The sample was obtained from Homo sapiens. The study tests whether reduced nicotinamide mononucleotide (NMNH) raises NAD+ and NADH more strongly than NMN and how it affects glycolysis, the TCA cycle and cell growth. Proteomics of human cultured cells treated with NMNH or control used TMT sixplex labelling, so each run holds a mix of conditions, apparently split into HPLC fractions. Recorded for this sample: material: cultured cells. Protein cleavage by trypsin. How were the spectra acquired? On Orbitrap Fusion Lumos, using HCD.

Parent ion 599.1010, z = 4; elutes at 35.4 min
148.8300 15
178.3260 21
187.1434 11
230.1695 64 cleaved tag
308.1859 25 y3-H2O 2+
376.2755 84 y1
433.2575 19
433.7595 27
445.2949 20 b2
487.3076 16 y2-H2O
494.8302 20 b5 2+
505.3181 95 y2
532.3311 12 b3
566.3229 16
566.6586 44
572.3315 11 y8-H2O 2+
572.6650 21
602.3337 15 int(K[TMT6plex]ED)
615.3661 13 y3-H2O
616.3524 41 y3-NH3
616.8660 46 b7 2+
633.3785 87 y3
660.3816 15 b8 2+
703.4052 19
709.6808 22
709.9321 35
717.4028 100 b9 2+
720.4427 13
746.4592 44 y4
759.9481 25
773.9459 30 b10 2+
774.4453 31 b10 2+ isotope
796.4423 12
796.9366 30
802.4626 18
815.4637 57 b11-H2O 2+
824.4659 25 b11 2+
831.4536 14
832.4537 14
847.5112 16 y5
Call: SK[TMT6plex]SVK[TMT6plex]EDSNLTLQEK[TMT6plex]
Confidence in the match: almost certain
Modifications: a TMT 6/10/11-plex tag on K2, a TMT 6/10/11-plex tag on K5 and a TMT 6/10/11-plex tag on K15
Formula: C95[13C]12H184N23[15N]3O34
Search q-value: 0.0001
Protein: Ras GTPase-activating-like protein IQGAP1 (IQGAP1, P46940)
Species: Homo sapiens
Observed mass: 2392.375 Da